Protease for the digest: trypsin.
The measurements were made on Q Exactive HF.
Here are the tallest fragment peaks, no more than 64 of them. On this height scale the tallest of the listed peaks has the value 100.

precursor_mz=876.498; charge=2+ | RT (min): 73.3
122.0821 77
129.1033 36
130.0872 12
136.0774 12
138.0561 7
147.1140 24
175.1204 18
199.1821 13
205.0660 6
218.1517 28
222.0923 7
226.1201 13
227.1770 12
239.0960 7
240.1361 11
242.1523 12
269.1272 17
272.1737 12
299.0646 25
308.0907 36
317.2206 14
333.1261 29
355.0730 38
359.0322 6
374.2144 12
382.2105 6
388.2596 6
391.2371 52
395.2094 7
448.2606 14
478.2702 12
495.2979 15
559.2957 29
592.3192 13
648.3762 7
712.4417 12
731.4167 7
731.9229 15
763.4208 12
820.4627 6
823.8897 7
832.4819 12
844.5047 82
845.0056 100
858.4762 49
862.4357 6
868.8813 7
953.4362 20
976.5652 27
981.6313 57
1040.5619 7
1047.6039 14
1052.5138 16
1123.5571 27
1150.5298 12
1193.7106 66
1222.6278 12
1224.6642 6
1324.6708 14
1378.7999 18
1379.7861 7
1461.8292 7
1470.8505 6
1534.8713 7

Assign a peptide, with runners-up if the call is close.
LLM(ox)GQPDLRPQVAVAK
Assignment confidence: 0.99

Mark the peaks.
129.1033: y1-H2O
130.0872: y1-NH3
147.1140: y1
199.1821: a2
218.1517: y2
227.1770: b2
242.1523: int. AVA
317.2206: y3
333.1261: int. M(ox)GQ
374.2144: b3
388.2596: y4
495.2979: b5-CH4SO
559.2957: b5
712.4417: y7
731.4167: y14-CH4SO²⁺
763.4208: y14²⁺
820.4627: b8-CH4SO
844.5047: p-CH4SO²⁺
845.0056: p-CH4SO²⁺ iso1
976.5652: b9-CH4SO
981.6313: y9
1040.5619: b9
1193.7106: y11
1378.7999: y13
1461.8292: y14-CH4SO
1470.8505: b14-CH4SO
1534.8713: b14

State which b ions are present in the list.
b2, b3, b5, b9 and b14.

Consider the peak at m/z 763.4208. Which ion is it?
The ion y14²⁺ accounts for m/z 763.4208: the last 14 residues (MGQPDLRPQVAVAK), charge 2+.

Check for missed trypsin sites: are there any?
No missed cleavages.